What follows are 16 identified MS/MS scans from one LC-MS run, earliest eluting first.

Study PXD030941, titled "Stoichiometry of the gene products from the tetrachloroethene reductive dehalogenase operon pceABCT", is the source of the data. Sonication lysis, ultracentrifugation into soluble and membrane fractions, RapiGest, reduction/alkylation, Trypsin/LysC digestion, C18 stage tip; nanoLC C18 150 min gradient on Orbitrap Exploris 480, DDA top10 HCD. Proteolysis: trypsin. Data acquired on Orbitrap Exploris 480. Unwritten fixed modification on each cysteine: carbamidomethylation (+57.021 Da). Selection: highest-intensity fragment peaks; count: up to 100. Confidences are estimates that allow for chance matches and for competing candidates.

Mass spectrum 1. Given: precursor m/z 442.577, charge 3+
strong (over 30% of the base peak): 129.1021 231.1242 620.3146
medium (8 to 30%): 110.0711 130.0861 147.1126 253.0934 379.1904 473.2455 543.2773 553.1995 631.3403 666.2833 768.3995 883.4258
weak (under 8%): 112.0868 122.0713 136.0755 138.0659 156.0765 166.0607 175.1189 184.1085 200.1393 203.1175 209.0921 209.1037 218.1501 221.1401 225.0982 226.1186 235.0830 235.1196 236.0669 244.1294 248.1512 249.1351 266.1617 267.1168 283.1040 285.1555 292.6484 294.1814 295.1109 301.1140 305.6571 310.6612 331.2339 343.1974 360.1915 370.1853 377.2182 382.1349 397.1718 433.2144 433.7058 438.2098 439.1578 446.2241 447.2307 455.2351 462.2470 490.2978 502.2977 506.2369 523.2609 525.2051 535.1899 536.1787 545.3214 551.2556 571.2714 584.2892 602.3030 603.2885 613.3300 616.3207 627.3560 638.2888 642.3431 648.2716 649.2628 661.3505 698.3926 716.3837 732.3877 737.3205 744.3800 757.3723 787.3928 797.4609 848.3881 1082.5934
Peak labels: H immonium = 110.0711; y1-18 = 129.1021; y1-17 = 130.0861; y1 = 147.1126; b2-18 = 226.1186; b2 = 244.1294; y4 = 490.2978; y5 = 627.3560; y6 = 698.3926; y7 = 797.4609; y10 = 1082.5934
Shortlist:
1. DKDGIVAHNTKK	good, 90%
Stretches of unproven order: D1-K2, D3-I5, N9-K11
Likely co-fragmented peptide: RAYAPGQHGQSR, 3+, precursor 443.22. Ions: y1 = 175.1189; y4 = 447.2307; b4 = 462.2470; y5 = 584.2892; b6 = 616.3207; b7 = 744.3800

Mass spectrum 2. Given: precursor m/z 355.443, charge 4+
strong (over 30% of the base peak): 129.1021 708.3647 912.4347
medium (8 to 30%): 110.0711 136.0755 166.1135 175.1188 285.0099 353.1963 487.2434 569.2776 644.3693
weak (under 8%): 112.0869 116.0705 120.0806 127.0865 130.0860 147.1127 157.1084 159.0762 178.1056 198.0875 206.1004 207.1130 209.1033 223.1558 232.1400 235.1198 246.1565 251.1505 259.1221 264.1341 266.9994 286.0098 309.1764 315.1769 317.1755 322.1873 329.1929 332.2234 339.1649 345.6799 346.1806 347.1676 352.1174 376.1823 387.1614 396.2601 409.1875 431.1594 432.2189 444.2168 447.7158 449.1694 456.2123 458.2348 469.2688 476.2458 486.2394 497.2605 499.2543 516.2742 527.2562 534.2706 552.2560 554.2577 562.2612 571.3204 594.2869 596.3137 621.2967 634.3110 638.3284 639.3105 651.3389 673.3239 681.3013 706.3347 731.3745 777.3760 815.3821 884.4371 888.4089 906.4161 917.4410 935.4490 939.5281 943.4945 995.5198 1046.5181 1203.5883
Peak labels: H immonium = 110.0711; R-17 immonium = 112.0869; y1-18 = 157.1084; y1 = 175.1188; b4-18 = 396.2601; y3 = 432.2189; y4-17 = 552.2560; y4 = 569.2776; y5 = 706.3347; y6 = 777.3760; y7-18 = 888.4089; y7 = 906.4161
Shortlist:
1. KIATVEAHHQER	good, 90%
Stretches of unproven order: K1-V5, Q10-E11

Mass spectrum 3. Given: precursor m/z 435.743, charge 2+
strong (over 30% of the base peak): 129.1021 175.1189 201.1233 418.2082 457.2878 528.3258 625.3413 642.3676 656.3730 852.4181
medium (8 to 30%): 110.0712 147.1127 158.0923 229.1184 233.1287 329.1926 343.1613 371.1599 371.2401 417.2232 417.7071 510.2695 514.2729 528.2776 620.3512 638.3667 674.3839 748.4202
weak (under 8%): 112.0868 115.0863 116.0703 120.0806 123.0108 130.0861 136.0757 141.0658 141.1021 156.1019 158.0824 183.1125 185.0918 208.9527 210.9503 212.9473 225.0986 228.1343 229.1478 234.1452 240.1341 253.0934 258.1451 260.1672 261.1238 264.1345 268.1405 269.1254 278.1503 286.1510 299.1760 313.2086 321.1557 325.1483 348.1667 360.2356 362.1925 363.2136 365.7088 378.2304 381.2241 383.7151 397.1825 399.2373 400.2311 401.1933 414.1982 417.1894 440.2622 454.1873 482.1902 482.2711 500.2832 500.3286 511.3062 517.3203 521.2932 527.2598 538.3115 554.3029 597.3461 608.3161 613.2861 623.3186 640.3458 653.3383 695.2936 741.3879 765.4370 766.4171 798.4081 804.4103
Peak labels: R-17 immonium = 112.0868; y1-18 = 129.1021; y1-17 = 130.0861; y1 = 147.1127; a2 = 201.1233; b2 = 229.1184; y4^2 = 229.1478; b3-18 = 325.1483; b3 = 343.1613; y3 = 360.2356; y7^2 = 378.2304; b4 = 414.1982; y4-17 = 440.2622; y4 = 457.2878; y5 = 528.3258; y6-17 = 625.3413; y6 = 642.3676
Shortlist:
1. DLNAPGRK	firm, 99%
Stretches of unproven order: G6-R7

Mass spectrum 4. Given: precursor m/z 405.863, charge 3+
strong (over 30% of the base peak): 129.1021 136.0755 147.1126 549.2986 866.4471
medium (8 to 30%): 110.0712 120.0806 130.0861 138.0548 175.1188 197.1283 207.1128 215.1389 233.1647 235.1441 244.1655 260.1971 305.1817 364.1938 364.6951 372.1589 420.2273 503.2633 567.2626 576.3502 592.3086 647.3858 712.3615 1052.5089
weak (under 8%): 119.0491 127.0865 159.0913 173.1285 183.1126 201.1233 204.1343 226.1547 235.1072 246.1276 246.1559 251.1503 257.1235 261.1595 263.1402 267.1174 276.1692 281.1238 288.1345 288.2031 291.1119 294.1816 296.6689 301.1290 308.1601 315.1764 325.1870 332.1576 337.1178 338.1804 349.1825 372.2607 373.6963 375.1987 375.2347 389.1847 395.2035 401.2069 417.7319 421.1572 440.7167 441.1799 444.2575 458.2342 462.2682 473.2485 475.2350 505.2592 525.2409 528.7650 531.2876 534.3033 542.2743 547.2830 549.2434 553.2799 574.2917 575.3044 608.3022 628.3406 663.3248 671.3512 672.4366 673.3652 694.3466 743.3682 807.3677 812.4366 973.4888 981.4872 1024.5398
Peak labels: Y immonium = 136.0755; y1 = 175.1188; a2 = 207.1128; b2 = 235.1072; y2 = 288.2031; y3 = 375.2347; y5 = 547.2830; y7 = 866.4471; y9 = 1052.5089
Shortlist:
1. YADYRGDSLR	firm, 98%
Stretches of unproven order: Y4-R5, G6-D7

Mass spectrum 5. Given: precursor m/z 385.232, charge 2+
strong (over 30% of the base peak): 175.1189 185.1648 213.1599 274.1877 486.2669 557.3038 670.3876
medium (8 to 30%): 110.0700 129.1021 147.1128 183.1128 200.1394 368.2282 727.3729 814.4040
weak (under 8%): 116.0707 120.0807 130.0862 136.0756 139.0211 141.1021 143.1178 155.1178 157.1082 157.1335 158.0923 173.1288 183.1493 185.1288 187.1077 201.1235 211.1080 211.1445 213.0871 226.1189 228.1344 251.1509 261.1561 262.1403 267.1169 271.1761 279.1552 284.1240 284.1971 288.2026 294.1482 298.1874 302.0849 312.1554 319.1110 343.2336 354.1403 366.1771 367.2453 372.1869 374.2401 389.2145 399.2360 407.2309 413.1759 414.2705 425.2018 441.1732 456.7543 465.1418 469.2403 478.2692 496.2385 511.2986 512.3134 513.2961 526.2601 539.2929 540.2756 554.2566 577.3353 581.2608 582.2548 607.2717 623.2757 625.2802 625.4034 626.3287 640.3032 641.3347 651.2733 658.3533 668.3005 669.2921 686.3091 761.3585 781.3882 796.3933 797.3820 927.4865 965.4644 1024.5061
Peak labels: y1-18 = 157.1082; internal LA-28 = 157.1335; y1-17 = 158.0923; y1 = 175.1189; internal LA = 185.1288; a2 = 185.1648; internal PD = 213.0871; b2 = 213.1599; y2 = 274.1877; y5^2 = 279.1552; internal APD = 284.1240; b3 = 284.1971; internal PDV = 312.1554; y3-17 = 372.1869; y3 = 389.2145; y4-17 = 469.2403; b5-18 = 478.2692; y4 = 486.2669; y5-18 = 539.2929; y5-17 = 540.2756; y5 = 557.3038; b6-18 = 577.3353; y6 = 670.3876
Shortlist:
1. VLAPDVR	firm, 99%
Stretches of unproven order: none
Likely co-fragmented peptide: LNLSTDHLNK, 3+, precursor 385.54. Ions: y1 = 147.1128; b2 = 228.1344; y2 = 261.1561; y3 = 374.2401; y4 = 511.2986; y5 = 626.3287; y6 = 727.3729; b7 = 781.3882; y7 = 814.4040; y8 = 927.4865

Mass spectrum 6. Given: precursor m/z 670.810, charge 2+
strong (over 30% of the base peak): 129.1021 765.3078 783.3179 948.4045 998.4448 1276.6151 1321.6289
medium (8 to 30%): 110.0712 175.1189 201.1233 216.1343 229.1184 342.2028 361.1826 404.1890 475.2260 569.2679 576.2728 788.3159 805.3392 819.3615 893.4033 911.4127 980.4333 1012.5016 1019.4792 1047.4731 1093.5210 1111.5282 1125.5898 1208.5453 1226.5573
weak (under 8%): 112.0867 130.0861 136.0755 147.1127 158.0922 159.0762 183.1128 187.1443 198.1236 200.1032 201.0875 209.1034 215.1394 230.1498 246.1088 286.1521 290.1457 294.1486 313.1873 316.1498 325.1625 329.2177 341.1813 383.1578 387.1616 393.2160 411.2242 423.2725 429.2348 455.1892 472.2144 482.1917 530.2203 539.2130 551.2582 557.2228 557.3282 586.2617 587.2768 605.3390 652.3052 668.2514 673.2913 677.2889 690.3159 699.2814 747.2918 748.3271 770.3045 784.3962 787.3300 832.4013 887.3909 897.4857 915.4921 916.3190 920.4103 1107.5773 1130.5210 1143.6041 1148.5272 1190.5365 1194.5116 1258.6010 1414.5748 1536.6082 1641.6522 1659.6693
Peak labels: R-17 immonium = 112.0867; y1-18 = 129.1021; y1-17 = 130.0861; y1 = 147.1127; y2-64 = 230.1498; b2 = 286.1521; y2 = 294.1486; y3-64 = 329.2177; y3 = 393.2160; b4 = 530.2203; y5-17 = 576.2728; b5 = 677.2889; b6 = 748.3271; b7 = 819.3615; a8 = 920.4103; b8 = 948.4045; a9 = 1019.4792; b9 = 1047.4731; b10 = 1194.5116
Shortlist:
1. REEDFAAEVM[Oxidation]K	good, 90%
Stretches of unproven order: R1-E2, E3-D4

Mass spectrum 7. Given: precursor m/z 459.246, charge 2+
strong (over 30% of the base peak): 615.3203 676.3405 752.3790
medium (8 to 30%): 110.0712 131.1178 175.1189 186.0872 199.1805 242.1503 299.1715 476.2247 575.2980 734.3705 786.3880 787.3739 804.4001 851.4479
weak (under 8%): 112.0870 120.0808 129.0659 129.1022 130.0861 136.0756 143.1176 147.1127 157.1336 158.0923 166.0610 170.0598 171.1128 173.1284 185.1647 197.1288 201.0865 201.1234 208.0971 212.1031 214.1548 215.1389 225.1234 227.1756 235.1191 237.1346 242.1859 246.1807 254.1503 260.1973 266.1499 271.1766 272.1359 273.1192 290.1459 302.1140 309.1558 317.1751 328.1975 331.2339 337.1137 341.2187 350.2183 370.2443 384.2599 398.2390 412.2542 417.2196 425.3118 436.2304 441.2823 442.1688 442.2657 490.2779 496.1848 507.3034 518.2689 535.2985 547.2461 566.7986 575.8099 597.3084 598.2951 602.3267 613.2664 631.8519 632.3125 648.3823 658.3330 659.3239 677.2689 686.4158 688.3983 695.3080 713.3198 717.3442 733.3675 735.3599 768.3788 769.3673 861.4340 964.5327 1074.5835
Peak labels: R-17 immonium = 112.0870; y1-17 = 158.0923; y1 = 175.1189; a2 = 214.1548; b2-17 = 225.1234; b2 = 242.1503; y2-18 = 272.1359; y2-17 = 273.1192; y2 = 290.1459; b4 = 442.2657; y3 = 476.2247; y4 = 575.2980; y5-18 = 658.3330; y5 = 676.3405; y6-18 = 786.3880; y6-17 = 787.3739; y6 = 804.4001
Shortlist:
1. IQTVWDR	firm, 99%
Stretches of unproven order: none
Likely co-fragmented peptide: LLGQLVHPTQNR, 3+, precursor 459.27. Ions: b2 = 227.1756; b4 = 412.2542; y3 = 417.2196; y4 = 518.2689; y5 = 615.3203; y6 = 752.3790; y7 = 851.4479; y8 = 964.5327

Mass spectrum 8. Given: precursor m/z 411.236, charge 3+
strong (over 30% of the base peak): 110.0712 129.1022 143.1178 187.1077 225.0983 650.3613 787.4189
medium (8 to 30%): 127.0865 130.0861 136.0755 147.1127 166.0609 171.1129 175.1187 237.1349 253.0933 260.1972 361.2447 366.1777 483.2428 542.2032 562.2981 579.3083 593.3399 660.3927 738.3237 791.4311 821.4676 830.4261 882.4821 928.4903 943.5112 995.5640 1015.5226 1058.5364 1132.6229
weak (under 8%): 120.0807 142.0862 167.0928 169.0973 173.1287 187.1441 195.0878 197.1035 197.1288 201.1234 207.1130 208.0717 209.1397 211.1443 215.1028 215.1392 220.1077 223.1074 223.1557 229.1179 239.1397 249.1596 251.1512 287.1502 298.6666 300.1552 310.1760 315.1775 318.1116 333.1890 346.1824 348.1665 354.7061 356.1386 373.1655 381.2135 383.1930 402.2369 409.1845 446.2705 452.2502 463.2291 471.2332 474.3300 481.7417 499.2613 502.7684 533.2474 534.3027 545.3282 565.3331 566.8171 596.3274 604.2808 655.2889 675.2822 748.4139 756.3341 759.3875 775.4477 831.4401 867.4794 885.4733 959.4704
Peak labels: H immonium = 110.0712; F immonium = 120.0807; y1-18 = 129.1022; y1-17 = 130.0861; y1 = 147.1127; a2 = 209.1397; b2 = 237.1349; y9^2 = 566.8171; y5 = 579.3083; y7 = 882.4821; y8 = 995.5640; y9 = 1132.6229
Shortlist:
1. VHLFRPFSTK	good, 95%
Stretches of unproven order: F4-R5, P6-T9

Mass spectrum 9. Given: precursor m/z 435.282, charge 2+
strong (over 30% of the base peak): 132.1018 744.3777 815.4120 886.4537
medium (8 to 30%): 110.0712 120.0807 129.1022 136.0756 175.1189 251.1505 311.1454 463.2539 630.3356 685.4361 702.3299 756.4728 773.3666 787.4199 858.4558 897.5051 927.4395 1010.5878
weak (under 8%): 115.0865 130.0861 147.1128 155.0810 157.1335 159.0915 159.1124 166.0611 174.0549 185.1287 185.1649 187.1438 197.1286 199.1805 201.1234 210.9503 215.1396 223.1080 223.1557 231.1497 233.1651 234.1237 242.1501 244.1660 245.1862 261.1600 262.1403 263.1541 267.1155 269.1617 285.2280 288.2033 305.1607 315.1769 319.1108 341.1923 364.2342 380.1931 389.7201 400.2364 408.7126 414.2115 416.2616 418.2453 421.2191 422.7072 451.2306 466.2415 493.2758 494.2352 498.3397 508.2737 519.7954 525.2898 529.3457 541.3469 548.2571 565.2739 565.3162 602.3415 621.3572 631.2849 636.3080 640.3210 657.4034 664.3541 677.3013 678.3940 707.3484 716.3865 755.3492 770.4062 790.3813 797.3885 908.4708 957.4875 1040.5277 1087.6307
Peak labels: a2 = 157.1335; y1 = 175.1189; b2 = 185.1287; b3 = 242.1501; y2 = 288.2033; y4 = 416.2616; y5 = 529.3457; y7 = 685.4361; y8 = 756.4728
Shortlist:
1. IAGVIAGIR	good, 90%
Stretches of unproven order: A6-G7

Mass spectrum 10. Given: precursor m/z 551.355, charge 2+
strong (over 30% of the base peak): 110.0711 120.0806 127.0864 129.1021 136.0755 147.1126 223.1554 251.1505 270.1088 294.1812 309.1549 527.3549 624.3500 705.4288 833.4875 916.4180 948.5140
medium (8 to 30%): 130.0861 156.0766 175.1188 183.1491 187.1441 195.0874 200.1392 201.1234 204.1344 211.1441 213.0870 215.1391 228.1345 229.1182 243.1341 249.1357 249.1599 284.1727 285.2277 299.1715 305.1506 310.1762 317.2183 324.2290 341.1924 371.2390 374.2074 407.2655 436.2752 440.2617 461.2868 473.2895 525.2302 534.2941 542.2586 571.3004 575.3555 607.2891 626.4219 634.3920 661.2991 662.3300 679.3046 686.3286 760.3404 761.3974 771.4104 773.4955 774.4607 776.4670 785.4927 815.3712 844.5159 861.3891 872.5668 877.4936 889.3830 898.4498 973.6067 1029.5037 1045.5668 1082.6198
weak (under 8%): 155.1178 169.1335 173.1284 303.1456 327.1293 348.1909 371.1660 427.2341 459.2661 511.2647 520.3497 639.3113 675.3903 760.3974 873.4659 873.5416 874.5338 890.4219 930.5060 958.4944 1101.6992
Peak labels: F immonium = 120.0806; y1-18 = 129.1021; y1-17 = 130.0861; y1 = 147.1126; y2 = 204.1344; y3 = 317.2183; y5 = 527.3549; b5 = 575.3555; y6 = 626.4219; y7 = 773.4955; b7 = 785.4927; y8 = 872.5668; y9 = 973.6067; precursor = 1101.6992
Shortlist:
1. KTVFVPIIGK	good, 90%
Stretches of unproven order: P6-I7
Likely co-fragmented peptide: HIPIYITEDMVGHK, 3+, precursor 551.62. Ions: b2 = 251.1505; y2 = 284.1727; y3 = 341.1924; y4 = 440.2617; b4 = 461.2868; y5 = 571.3004; b5 = 624.3500; y6 = 686.3286; y7 = 815.3712; y8 = 916.4180; y9 = 1029.5037

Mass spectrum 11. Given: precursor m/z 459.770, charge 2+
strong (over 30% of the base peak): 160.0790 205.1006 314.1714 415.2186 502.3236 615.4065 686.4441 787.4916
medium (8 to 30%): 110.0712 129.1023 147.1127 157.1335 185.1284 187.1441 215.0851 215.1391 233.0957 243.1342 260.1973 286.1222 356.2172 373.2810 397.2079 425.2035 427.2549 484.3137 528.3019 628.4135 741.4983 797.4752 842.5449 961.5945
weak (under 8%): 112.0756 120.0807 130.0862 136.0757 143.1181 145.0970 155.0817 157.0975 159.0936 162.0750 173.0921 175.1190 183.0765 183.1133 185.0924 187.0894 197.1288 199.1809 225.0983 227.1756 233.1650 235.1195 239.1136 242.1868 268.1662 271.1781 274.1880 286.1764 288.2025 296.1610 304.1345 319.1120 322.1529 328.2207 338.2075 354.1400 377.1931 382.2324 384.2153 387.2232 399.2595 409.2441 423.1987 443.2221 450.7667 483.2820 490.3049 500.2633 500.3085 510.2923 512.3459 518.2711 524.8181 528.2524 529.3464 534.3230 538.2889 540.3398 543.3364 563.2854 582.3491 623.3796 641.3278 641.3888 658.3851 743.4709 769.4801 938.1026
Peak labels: y1-18 = 129.1023; y1-17 = 130.0862; internal TA-28 = 145.0970; y1 = 147.1127; internal TA-18 = 155.0817; internal AI-28 = 157.1335; internal TA = 173.0921; internal AI = 185.1284; internal IL-28 = 199.1809; a2 = 205.1006; b2-18 = 215.0851; internal IE-28 = 215.1391; internal IL = 227.1756; b2 = 233.0957; y2-18 = 242.1868; internal IE = 243.1342; y2 = 260.1973; internal TAI-18 = 268.1662; b3-18 = 286.1222; internal TAI = 286.1764; internal AIE-18 = 296.1610; b3 = 304.1345; internal AIE = 314.1714; internal IEI-18 = 338.2075; internal IEI = 356.2172; y3 = 373.2810; internal TAIE = 415.2186; internal AIEI = 427.2549; precursor-18^2 = 450.7667; y4-18 = 484.3137; y4 = 502.3236; b5-18 = 528.2524; y5 = 615.4065; b6-18 = 641.3278; y6 = 686.4441; y7-18 = 769.4801; y7 = 787.4916
Shortlist:
1. MTAIEILK	firm, 99%
Stretches of unproven order: none

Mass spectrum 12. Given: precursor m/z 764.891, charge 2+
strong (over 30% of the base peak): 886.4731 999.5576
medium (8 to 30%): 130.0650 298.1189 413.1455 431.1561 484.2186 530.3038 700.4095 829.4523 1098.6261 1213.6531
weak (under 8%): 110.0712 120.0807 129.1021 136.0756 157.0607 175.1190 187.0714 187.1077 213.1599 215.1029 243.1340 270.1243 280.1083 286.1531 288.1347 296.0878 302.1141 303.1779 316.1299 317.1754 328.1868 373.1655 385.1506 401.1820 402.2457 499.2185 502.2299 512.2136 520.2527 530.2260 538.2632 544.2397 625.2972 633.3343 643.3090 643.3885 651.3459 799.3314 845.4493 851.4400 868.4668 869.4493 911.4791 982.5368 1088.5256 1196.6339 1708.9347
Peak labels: y1 = 175.1190; internal GE = 187.0714; internal DV-28 = 187.1077; internal VL = 213.1599; internal DV = 215.1029; y2-17 = 286.1531; a2 = 288.1347; b2-18 = 298.1189; internal WD = 302.1141; y2 = 303.1779; b2 = 316.1299; internal DVL = 328.1868; internal WDV = 401.1820; y3 = 402.2457; b3-18 = 413.1455; b3 = 431.1561; a4 = 502.2299; b4-18 = 512.2136; b4 = 530.2260; y4 = 530.3038; b5-18 = 625.2972; b5 = 643.3090; y5 = 643.3885; y6 = 700.4095; y7 = 829.4523; y8-18 = 868.4668; y8-17 = 869.4493; y8 = 886.4731; y9-17 = 982.5368; y9 = 999.5576; y10 = 1098.6261; y11-17 = 1196.6339; y11 = 1213.6531
Shortlist:
1. EWDVLGEGIQVQR	firm, 99%
Stretches of unproven order: E1-W2

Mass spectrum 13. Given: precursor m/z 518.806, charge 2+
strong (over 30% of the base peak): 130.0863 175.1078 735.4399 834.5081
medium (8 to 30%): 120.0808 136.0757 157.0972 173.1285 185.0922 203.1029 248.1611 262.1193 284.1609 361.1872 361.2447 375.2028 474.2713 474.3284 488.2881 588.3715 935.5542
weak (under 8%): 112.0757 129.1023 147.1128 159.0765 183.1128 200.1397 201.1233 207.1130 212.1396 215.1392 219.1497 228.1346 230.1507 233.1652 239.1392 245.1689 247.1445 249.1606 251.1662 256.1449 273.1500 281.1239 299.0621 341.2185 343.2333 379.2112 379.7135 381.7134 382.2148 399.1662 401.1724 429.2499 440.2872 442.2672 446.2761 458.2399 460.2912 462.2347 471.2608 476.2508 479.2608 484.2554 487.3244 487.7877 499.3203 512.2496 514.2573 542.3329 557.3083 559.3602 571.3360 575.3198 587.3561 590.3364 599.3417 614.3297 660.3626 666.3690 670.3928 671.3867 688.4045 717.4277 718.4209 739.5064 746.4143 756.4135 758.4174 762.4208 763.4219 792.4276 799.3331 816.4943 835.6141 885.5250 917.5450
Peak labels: F immonium = 120.0808; y1-18 = 129.1023; y1-17 = 130.0863; y1 = 147.1128; internal TV-28 = 173.1285; a2 = 175.1078; internal TV-18 = 183.1128; b2-18 = 185.0922; internal NL-28 = 200.1397; internal TV = 201.1233; b2 = 203.1029; internal LT = 215.1392; internal VF-28 = 219.1497; internal NL = 228.1346; y2-18 = 230.1507; internal VF = 247.1445; y2 = 248.1611; internal FN = 262.1193; b3-18 = 284.1609; internal NLL = 341.2185; y3-18 = 343.2333; internal VFN = 361.1872; y3 = 361.2447; internal FNL = 375.2028; internal NLLT = 442.2672; internal TVFN = 462.2347; internal VFNL = 474.2713; y4 = 474.3284; internal FNLL = 488.2881; y5 = 588.3715; y6-18 = 717.4277; y6 = 735.4399; y7-18 = 816.4943; y7 = 834.5081; y8-18 = 917.5450; y8 = 935.5542
Shortlist:
1. TTVFNLLTK	firm, 99%
Stretches of unproven order: none

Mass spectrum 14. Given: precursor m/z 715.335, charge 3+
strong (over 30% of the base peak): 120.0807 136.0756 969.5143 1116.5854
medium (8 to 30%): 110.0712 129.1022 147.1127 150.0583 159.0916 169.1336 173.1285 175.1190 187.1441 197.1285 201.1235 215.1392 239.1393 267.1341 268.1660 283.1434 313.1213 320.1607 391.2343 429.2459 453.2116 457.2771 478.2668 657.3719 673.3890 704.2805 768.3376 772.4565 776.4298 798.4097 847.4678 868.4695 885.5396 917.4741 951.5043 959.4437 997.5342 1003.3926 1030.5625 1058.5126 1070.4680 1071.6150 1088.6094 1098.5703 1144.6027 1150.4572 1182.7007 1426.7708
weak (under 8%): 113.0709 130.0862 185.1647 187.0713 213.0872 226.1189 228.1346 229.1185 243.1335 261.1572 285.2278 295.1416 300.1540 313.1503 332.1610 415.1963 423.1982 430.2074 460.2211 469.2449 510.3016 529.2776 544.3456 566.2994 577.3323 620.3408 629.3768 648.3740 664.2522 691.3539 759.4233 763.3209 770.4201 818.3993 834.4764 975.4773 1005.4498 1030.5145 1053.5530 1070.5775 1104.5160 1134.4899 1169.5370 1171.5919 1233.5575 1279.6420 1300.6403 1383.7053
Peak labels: H immonium = 110.0712; F immonium = 120.0807; y1-18 = 129.1022; y1-17 = 130.0862; Y immonium = 136.0756; y1 = 147.1127; internal QPS-18 = 295.1416; internal QPS = 313.1503; internal SPF = 332.1610; y3 = 391.2343; y4 = 478.2668; y5 = 577.3323; y6 = 648.3740; b6 = 704.2805; y8 = 776.4298; y9 = 847.4678; b9 = 1003.3926; b10 = 1150.4572
Shortlist:
1. GMSYHQPSDFFAGAAVSPFK	firm, 99%
Stretches of unproven order: G1-Q6, P7-D9, G13-A14, P18-F19

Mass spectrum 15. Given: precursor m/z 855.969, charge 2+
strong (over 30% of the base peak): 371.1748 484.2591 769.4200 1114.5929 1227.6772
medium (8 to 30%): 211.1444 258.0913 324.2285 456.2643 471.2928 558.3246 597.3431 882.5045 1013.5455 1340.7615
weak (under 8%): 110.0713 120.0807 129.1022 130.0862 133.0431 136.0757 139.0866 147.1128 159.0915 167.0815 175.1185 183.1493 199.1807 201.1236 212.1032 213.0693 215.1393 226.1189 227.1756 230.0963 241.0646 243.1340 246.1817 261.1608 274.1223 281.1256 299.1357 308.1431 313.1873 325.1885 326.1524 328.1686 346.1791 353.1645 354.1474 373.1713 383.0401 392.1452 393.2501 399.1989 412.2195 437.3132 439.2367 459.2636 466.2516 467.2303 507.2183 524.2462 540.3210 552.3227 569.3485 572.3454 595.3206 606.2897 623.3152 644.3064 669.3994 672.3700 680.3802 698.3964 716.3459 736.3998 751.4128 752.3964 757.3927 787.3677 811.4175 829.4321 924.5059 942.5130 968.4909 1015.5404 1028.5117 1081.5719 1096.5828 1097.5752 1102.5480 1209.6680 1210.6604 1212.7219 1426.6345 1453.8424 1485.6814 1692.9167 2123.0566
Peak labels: y1-18 = 129.1022; y1-17 = 130.0862; a1 = 133.0431; y1 = 147.1128; internal PL-28 = 183.1493; internal LI-28 = 199.1807; internal PL = 211.1444; internal PN = 212.1032; internal IT = 215.1393; internal PQ = 226.1189; internal LI = 227.1756; a2 = 230.0963; y2 = 246.1817; b2 = 258.0913; internal PNS-18 = 281.1256; internal PNS = 299.1357; internal PLI = 324.2285; internal LPN = 325.1885; internal ITM-18 = 328.1686; internal ITM = 346.1791; b3-18 = 353.1645; b3 = 371.1748; internal LPNS = 412.2195; internal PLII = 437.3132; a4 = 456.2643; internal IITM = 459.2636; b4-18 = 466.2516; y4 = 471.2928; b4 = 484.2591; internal PNSPQ = 524.2462; y5 = 558.3246; a5 = 569.3485; b5 = 597.3431; internal PNSPQV = 623.3152; internal PLIITM = 669.3994; y6 = 672.3700; b6-18 = 680.3802; b6 = 698.3964; y7-18 = 751.4128; y7-17 = 752.3964; y7 = 769.4200; b7-18 = 811.4175; b7 = 829.4321; y8 = 882.5045; b8-18 = 924.5059; b8 = 942.5130; y9 = 1013.5455; y10-18 = 1096.5828; y10-17 = 1097.5752; y10 = 1114.5929; y11-18 = 1209.6680; y11-17 = 1210.6604; y11 = 1227.6772; y12 = 1340.7615; y13 = 1453.8424
Shortlist:
1. CPLIITMLPNSPQVK	firm, 99%
Stretches of unproven order: C1-P2, P12-Q13

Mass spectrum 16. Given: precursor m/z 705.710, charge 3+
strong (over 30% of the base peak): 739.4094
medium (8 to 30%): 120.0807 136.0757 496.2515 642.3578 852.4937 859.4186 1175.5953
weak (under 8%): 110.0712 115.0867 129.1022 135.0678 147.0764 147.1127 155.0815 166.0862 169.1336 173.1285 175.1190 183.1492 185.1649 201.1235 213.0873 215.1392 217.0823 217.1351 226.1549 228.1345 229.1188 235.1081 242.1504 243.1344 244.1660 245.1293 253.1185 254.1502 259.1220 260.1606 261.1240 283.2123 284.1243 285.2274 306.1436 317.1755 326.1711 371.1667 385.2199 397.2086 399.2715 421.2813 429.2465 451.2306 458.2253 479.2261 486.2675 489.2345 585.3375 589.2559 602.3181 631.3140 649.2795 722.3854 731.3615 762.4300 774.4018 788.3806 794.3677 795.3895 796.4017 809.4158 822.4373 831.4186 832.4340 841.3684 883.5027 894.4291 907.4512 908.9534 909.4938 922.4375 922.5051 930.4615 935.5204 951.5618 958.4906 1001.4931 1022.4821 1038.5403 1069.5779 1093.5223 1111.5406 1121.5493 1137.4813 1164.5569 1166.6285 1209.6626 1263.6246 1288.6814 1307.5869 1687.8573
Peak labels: a2 = 115.0867; y1-18 = 129.1022; Y immonium = 136.0757; y1 = 147.1127; internal PG = 155.0815; internal ID-28 = 201.1235; internal IE-28 = 215.1392; y2-18 = 226.1549; internal GAV = 228.1345; internal ID = 229.1188; internal AY = 235.1081; internal IE = 243.1344; y2 = 244.1660; internal PGV = 254.1502; internal YP = 261.1240; b3 = 306.1436; internal PID = 326.1711; y4 = 429.2465; y5 = 486.2675; internal YPID = 489.2345; internal PGVGGQ = 496.2515; y6 = 585.3375; internal PIDYI = 602.3181; b6 = 631.3140; y7 = 642.3578; y8-17 = 722.3854; internal PIDYIE = 731.3615; y8 = 739.4094; b7 = 794.3677; y9 = 852.4937; b8 = 907.4512; y10 = 951.5618; b10 = 1093.5223; b11 = 1164.5569; b12 = 1263.6246
Shortlist:
1. AAYPIDYIEGAVIPGVGGQPK	firm, 99%
Stretches of unproven order: A1-Y3, P4-D6, E9-G10, G18-Q19